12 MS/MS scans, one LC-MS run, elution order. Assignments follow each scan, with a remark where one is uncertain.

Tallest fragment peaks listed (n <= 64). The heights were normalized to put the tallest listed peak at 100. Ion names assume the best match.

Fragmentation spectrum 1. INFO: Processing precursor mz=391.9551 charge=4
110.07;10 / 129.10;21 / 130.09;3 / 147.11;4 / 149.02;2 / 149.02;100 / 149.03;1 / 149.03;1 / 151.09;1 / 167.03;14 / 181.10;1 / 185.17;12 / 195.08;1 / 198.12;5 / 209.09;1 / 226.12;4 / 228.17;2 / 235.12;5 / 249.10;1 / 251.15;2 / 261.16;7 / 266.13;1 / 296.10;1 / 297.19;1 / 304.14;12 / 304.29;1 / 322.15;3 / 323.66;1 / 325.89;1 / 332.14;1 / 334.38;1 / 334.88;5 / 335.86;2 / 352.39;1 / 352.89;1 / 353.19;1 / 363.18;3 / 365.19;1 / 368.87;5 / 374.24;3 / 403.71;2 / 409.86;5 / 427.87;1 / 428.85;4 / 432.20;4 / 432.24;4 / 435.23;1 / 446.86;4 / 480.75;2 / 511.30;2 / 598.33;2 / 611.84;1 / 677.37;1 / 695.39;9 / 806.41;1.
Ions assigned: {"immonium H": 110.07, "y1-H2O+": 129.10, "y1-NH3+": 130.09, "y1+": 147.11, "a2+": 185.17, "y2+": 261.16, "internal PSH-H2O": 304.14, "internal PSH": 322.15, "y9+++": 353.19, "internal PHQ": 363.18, "internal HLN": 365.19, "y3+": 374.24, "y7-NH3++": 403.71, "internal PSHL": 435.23, "y8++": 480.75, "y4+": 511.30, "y5+": 598.33, "y6-H2O+": 677.37, "y6+": 695.39, "y7-NH3+": 806.41}
Call: LVKS(ph)PHQPSHLNK
Certainty: 99%
Other candidates: n/a
Order not shown by the fragments: L1-S4, H6-Q7

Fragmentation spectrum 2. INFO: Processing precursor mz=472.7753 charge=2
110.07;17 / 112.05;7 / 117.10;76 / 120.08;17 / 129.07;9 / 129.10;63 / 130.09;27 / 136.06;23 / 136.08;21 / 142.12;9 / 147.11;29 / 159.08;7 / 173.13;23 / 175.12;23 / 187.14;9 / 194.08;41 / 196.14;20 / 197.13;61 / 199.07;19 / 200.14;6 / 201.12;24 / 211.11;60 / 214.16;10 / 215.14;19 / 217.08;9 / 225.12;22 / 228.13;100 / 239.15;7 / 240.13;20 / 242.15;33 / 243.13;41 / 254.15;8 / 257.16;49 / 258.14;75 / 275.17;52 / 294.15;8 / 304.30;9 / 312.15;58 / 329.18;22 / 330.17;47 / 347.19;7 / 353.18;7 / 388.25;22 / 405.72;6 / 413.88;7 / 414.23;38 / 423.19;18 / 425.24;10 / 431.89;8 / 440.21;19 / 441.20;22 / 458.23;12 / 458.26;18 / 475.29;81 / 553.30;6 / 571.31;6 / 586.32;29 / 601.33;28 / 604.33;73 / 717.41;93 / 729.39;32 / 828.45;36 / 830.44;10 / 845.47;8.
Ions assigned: {"y1-H2O+": 129.10, "y1-NH3+": 130.09, "y1+": 147.11, "internal SL-CO": 173.13, "internal ES-H2O": 199.07, "a2+": 200.14, "internal SL": 201.12, "b2-NH3+": 211.11, "internal QI-CO": 214.16, "internal IE-CO": 215.14, "internal ES": 217.08, "internal IE-H2O": 225.12, "b2+": 228.13, "internal QI": 242.15, "internal IE": 243.13, "y2-H2O+": 257.16, "y2-NH3+": 258.14, "y2+": 275.17, "internal IES-H2O": 312.15, "internal SLQ": 329.18, "internal IES": 330.17, "y3+": 388.25, "y7-H2O++": 414.23, "internal QIES": 458.23, "y4-NH3+": 458.26, "y4+": 475.29, "y5-H2O+": 586.32, "y5+": 604.33, "y6+": 717.41, "y7-NH3+": 828.45, "y7+": 845.47}
Call: VQIESLQK
Certainty: 99%
Other candidates: n/a
Order not shown by the fragments: none

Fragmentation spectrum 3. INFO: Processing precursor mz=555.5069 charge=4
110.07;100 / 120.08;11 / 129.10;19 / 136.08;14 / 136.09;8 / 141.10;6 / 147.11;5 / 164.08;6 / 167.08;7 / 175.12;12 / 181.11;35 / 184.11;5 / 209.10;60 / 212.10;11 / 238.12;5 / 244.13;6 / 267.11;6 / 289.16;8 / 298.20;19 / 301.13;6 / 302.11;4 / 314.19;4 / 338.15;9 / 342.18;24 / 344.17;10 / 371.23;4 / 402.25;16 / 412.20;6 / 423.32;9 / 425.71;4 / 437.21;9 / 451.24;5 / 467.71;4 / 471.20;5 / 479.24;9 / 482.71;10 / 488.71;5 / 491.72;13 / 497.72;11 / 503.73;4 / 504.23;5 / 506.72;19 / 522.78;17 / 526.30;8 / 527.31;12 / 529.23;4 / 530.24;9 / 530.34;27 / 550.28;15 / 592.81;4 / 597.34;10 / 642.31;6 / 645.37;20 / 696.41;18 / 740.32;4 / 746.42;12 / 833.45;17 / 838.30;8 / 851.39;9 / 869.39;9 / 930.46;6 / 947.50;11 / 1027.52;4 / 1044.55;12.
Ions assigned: {"immonium H": 110.07, "immonium F": 120.08, "immonium Y": 136.08, "y1+": 175.12, "a2+": 181.11, "internal PN-CO": 184.11, "b2+": 209.10, "internal PN": 212.10, "internal DK": 244.13, "y2+": 289.16, "internal HY": 301.13, "y5-H2O++": 314.19, "internal PPF": 342.18, "b6++": 344.17, "y3+": 402.25, "b7++": 425.71, "internal PPFH": 479.24, "b9-H3PO4++": 503.73, "b9-H3PO4++ isotope": 504.23, "y9++": 522.78, "y4+": 530.34, "b5+": 550.28, "y11-H3PO4++": 592.81, "internal PPFHY": 642.31, "y5+": 645.37, "y6+": 746.42, "y7+": 833.45, "y8-NH3+": 930.46, "y8+": 947.50, "y9-NH3+": 1027.52, "y9+": 1044.55}
Call: HAPPFHYSS(ph)APNSTDKLNR
Certainty: 65%
Other candidates: HAPPFHYS(ph)SAPNSTDKLNR, probability 30%
Localization is not certain.

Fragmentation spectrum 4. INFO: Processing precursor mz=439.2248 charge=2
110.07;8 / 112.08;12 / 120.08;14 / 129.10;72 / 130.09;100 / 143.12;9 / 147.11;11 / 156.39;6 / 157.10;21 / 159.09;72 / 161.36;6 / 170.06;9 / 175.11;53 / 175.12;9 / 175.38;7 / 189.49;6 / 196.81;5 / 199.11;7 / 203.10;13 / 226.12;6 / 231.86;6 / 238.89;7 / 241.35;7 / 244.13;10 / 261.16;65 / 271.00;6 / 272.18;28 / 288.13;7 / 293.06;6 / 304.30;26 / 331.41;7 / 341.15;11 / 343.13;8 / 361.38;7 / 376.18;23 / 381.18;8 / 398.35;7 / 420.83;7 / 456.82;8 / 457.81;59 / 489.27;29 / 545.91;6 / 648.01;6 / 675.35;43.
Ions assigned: {"y1-H2O+": 129.10, "y1-NH3+": 130.09, "y1+": 147.11, "immonium W": 159.09, "a2+": 175.11, "b2+": 203.10, "y2-NH3+": 244.13, "y2+": 261.16, "internal TW": 288.13, "y3+": 376.18, "y4+": 489.27, "y5+": 675.35}
Call: TTWLDNK
Certainty: 85%
Other candidates: n/a
Order not shown by the fragments: none

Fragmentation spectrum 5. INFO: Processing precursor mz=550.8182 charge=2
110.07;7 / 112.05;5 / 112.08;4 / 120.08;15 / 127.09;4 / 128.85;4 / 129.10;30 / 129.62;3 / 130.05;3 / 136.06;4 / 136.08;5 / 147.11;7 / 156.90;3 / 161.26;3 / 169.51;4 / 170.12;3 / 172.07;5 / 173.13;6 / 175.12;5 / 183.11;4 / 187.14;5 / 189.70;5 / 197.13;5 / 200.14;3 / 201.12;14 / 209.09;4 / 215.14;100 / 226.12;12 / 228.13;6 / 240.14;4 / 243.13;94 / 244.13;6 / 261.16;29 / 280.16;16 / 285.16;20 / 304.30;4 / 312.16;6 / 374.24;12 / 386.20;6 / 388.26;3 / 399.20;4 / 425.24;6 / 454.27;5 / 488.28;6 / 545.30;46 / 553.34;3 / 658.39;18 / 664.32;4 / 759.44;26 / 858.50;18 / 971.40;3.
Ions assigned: {"y1-H2O+": 129.10, "y1+": 147.11, "internal GN": 172.07, "internal VT-CO": 173.13, "internal VT-H2O": 183.11, "internal NL-CO": 200.14, "internal VT": 201.12, "a2+": 215.14, "internal NL": 228.13, "b2+": 243.13, "y2-NH3+": 244.13, "y2+": 261.16, "internal IGN": 285.16, "y3+": 374.24, "internal TIGN": 386.20, "internal GNLN": 399.20, "b4-H2O+": 425.24, "y4+": 488.28, "y5+": 545.30, "y6+": 658.39, "y7+": 759.44, "y8+": 858.50}
Call: LEVTIGNLNK
Certainty: 99%
Other candidates: n/a
Order not shown by the fragments: L1-E2

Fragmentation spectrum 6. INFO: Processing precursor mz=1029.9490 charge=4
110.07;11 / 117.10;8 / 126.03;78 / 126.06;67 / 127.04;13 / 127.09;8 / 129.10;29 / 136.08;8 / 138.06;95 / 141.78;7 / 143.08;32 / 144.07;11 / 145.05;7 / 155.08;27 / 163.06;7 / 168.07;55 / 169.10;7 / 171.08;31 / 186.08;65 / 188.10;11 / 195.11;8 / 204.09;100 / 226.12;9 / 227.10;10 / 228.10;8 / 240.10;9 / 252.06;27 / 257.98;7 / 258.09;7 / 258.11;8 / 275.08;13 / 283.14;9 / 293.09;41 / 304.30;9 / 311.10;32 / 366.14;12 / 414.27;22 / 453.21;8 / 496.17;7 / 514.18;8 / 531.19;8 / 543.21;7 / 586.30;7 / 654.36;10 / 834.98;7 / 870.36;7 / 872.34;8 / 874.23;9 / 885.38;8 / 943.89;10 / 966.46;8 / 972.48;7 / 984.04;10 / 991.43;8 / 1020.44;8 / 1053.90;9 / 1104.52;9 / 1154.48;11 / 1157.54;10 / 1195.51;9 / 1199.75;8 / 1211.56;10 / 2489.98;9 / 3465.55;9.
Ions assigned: nothing assigned
Call: unidentified

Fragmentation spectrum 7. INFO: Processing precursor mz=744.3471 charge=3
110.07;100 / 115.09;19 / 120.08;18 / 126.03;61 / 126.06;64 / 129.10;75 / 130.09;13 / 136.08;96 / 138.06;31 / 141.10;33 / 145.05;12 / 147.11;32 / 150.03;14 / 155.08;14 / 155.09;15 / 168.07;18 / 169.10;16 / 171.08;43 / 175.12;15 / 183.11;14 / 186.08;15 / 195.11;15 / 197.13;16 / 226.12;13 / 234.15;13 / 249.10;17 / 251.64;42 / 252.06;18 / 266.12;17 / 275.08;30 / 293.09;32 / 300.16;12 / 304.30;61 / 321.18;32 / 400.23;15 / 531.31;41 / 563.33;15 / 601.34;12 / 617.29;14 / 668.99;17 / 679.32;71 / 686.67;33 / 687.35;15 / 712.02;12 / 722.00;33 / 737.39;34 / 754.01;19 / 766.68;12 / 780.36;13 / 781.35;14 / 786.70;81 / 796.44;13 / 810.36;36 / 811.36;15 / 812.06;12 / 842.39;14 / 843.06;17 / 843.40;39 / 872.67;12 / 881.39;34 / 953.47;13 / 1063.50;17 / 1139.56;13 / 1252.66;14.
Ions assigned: {"immonium H": 110.07, "y1-H2O+": 129.10, "y1-NH3+": 130.09, "y1+": 147.11, "y2+": 234.15, "b2-NH3+": 249.10, "b2+": 266.12, "y3+": 321.18, "y5+": 531.31, "b6+": 679.32, "y7-H3PO4+": 737.39, "b7+": 810.36, "b8+": 881.39, "y9-H3PO4+": 953.47, "b10-H2O+": 1063.50, "y12-H3PO4+": 1252.66}
Call: HQELGNMALSVTDHS(ph)PLSSK
Certainty: 95%
Other candidates: n/a
Order not shown by the fragments: H1-Q2, E3-N6, L9-S15, P16-L17

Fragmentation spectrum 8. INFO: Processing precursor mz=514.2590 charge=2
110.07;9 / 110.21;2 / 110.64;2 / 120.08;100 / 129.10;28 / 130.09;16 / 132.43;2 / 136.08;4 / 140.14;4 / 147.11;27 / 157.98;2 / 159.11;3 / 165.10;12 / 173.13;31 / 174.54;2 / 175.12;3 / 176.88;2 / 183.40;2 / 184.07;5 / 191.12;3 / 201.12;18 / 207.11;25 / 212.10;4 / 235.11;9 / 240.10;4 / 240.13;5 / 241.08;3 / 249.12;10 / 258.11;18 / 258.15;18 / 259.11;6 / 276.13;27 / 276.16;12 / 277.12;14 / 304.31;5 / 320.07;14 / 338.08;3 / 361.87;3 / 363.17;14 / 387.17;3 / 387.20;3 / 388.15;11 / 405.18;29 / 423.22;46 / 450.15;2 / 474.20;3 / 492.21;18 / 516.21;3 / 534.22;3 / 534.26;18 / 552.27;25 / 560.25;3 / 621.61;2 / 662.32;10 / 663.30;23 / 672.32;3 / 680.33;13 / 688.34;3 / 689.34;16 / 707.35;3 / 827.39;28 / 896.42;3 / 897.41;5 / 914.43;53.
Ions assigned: {"immonium F": 120.08, "y1-H2O+": 129.10, "y1-NH3+": 130.09, "y1+": 147.11, "a2+": 173.13, "b2+": 201.12, "internal SF-CO": 207.11, "internal SF": 235.11, "internal QE-H2O": 240.10, "internal EF-CO": 249.12, "internal QE": 258.11, "y2-H2O+": 258.15, "internal EF-H2O": 259.11, "internal FQ": 276.13, "y2+": 276.16, "internal EF": 277.12, "internal SFQ": 363.17, "internal FQE-H2O": 387.17, "internal FQE": 405.18, "y3+": 423.22, "internal SFQE": 492.21, "internal QEFE": 534.22, "y4-H2O+": 534.26, "y4+": 552.27, "y5-H2O+": 662.32, "y5-NH3+": 663.30, "y5+": 680.33, "y6+": 827.39, "y7-H2O+": 896.42, "y7-NH3+": 897.41, "y7+": 914.43}
Call: ISFQEFEK
Certainty: 99%
Other candidates: n/a
Order not shown by the fragments: none

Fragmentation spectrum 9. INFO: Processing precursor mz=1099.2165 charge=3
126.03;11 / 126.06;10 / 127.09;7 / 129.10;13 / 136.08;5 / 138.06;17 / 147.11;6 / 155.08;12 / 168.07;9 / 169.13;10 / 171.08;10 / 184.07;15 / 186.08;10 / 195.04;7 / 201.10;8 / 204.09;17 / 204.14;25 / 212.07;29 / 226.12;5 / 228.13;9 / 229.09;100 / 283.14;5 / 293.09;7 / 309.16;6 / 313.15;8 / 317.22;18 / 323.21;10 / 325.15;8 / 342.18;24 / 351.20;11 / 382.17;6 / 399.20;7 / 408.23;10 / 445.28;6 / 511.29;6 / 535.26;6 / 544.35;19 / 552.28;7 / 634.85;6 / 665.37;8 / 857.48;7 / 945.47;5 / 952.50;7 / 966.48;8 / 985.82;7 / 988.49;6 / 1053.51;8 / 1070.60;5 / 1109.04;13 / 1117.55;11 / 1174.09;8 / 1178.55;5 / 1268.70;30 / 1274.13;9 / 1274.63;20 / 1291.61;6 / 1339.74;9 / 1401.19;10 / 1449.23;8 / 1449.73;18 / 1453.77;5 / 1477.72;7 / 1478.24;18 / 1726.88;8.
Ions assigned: {"internal GP-CO": 127.09, "y1-H2O+": 129.10, "immonium Y": 136.08, "y1+": 147.11, "internal GP": 155.08, "a2+": 201.10, "y2+": 204.14, "b2-NH3+": 212.07, "internal NI": 228.13, "b2+": 229.09, "internal NAP": 283.14, "internal GPGP": 309.16, "y3+": 317.22, "b3-NH3+": 325.15, "b3+": 342.18, "internal PGPV": 351.20, "b4-NH3+": 382.17, "b4+": 399.20, "y4+": 445.28, "internal PVSNI": 511.29, "b6-H2O+": 535.26, "y5+": 544.35, "internal PGPVSN": 552.28, "y12++": 634.85, "y8+": 857.48, "y19++": 988.49, "y10+": 1070.60, "y12+": 1268.70, "y24++": 1274.13, "y24++ isotope": 1274.63, "y13+": 1339.74, "y28++": 1449.23, "y28++ isotope": 1449.73}
Call: NNIGPGPVSNIQESYSGQNAPTGRPTDVQIGK
Certainty: 90%
Other candidates: n/a
Order not shown by the fragments: P5-V8, S9-E13, S14-N19, P21-T22, G23-R24, P25-D27

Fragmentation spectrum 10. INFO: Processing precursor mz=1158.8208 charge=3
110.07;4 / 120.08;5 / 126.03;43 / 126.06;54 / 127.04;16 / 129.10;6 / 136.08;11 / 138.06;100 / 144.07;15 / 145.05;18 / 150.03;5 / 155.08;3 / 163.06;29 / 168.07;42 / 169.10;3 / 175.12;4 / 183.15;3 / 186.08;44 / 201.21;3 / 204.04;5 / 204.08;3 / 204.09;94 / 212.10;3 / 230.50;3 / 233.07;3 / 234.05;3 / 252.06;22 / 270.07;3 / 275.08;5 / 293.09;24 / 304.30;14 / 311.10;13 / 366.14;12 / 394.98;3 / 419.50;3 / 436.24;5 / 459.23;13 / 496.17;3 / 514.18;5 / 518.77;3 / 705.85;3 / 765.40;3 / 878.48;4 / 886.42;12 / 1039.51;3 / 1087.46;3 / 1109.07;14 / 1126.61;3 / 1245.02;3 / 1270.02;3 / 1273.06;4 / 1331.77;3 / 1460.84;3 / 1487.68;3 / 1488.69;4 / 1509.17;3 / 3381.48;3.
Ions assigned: nothing assigned
Call: unassigned

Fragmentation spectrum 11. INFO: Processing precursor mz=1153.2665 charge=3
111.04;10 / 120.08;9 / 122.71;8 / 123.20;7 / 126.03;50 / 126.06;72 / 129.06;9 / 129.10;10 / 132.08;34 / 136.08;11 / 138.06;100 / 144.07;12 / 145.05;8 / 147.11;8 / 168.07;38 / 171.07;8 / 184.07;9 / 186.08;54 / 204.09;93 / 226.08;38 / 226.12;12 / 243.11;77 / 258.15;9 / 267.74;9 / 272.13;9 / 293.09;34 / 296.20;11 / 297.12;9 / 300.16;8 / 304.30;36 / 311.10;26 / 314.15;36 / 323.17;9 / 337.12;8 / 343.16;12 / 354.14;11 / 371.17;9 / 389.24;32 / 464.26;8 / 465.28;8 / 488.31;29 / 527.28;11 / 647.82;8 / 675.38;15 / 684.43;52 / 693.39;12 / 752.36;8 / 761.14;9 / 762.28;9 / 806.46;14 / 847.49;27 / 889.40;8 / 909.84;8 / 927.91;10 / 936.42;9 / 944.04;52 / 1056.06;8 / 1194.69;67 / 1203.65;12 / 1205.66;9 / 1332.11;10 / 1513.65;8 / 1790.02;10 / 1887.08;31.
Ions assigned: {"y1-H2O+": 129.10, "immonium Y": 136.08, "y1+": 147.11, "b2-NH3+": 226.08, "b2+": 243.11, "y2-H2O+": 258.15, "internal GVD": 272.13, "internal PVV": 296.20, "b3-NH3+": 297.12, "internal DAL": 300.16, "b3+": 314.15, "internal QPP": 323.17, "internal AGVD": 343.16, "b4-NH3+": 354.14, "b4+": 371.17, "y3+": 389.24, "y4+": 488.31, "y6+": 684.43, "b8-NH3+": 752.36, "y7+": 847.49, "y17++": 944.04, "y10+": 1194.69, "y16+": 1790.02, "y17+": 1887.08}
Call: NQAGVDALVMTNDNQPPQGLSIPHLYPVVLEK
Certainty: 90%
Other candidates: n/a
Order not shown by the fragments: N1-Q2, V5-Q15, P17-I22, P23-L25, P27-V28, L30-E31

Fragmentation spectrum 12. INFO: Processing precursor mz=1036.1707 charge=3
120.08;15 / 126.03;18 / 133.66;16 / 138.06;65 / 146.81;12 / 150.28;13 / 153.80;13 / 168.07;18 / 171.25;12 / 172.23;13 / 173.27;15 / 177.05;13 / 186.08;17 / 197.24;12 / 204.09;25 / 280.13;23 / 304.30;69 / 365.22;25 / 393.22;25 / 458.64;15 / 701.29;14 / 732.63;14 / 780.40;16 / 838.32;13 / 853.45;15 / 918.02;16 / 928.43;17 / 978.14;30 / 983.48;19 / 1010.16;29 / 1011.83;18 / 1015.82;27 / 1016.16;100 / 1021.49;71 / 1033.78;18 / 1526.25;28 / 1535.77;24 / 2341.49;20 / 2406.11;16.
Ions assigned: nothing assigned
Call: unassigned

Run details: Sample: Exaiptasia diaphana. Urea lysis, FASP trypsin/Lys-C digestion, high pH reversed-phase fractionation, TiO2 phosphopeptide enrichment, nanoLC on C18 with Q Exactive HF (DDA) or Orbitrap Fusion Lumos (DIA). Experimental condition: material: whole anemones; extract: TiO2 phosphopeptide enrichment after high pH fractionation. Peptides were generated by digestion with trypsin. Note that fragmentation was by HCD.